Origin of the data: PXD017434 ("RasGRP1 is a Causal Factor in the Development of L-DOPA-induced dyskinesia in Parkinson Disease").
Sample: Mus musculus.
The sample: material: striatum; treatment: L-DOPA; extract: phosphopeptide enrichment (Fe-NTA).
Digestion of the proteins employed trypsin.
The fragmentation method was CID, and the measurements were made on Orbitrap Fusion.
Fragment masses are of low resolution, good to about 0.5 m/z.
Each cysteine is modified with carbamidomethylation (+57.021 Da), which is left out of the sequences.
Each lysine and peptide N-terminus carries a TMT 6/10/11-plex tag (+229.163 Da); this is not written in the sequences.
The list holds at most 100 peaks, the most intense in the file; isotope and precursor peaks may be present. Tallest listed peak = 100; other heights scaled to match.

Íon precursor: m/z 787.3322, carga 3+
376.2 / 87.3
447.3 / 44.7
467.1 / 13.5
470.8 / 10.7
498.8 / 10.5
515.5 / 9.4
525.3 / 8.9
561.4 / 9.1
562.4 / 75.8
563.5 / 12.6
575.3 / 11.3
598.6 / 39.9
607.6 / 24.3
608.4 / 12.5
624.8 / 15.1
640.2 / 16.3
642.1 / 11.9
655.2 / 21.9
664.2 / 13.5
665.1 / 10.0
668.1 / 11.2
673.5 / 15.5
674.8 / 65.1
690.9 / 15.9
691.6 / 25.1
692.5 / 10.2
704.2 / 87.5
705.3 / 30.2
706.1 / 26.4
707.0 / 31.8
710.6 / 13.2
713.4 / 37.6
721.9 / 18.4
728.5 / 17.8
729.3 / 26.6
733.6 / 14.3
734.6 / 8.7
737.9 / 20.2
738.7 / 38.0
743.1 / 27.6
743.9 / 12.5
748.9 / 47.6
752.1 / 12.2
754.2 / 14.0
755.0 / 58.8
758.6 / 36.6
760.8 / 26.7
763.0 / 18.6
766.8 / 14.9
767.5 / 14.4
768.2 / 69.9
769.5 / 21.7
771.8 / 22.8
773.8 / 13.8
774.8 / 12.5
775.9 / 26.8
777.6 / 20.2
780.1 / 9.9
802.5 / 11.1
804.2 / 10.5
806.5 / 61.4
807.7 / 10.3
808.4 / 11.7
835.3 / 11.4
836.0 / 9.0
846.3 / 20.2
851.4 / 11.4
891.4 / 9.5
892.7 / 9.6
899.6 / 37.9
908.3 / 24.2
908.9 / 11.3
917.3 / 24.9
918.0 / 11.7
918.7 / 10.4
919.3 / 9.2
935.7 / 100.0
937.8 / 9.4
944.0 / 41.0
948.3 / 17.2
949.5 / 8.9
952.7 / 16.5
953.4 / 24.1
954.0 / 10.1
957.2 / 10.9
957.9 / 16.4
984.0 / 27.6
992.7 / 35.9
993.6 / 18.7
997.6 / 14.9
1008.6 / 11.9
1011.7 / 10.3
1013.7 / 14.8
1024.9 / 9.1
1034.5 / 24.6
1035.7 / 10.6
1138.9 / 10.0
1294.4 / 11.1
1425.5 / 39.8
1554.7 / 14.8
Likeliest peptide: ES(+79.97)SDS(+79.97)TNTTIEDEDAK
Confidence: 0.20
Other contenders: ESS(+79.97)DS(+79.97)TNTTIEDEDAK (prob. 0.20); ES(+79.97)S(+79.97)DSTNTTIEDEDAK (prob. 0.15); ESSDS(+79.97)T(+79.97)NTTIEDEDAK (prob. 0.10); something else (prob. 0.35)
The fragments leave the site open.
Precursor neutral mass: 2358.975 Da
Explained peaks for the leading candidate: y1 376.2, y2 447.3, y3 562.4, y3 13C 563.5, y8(2+) 575.3, y4 691.6, y4 13C 692.5, b10-H2O(2+) 704.2, b10(2+) 713.4, y11(2+) 733.6, parent-H3PO4(3+) 755.0, y5 806.5, y5 13C 807.7, b12(2+) 835.3, b13(2+) 899.6, y14(2+) 918.0, y6 935.7, b15-H3PO4(2+) 944.0, b15(2+) 992.7, b10 1425.5, b11 1554.7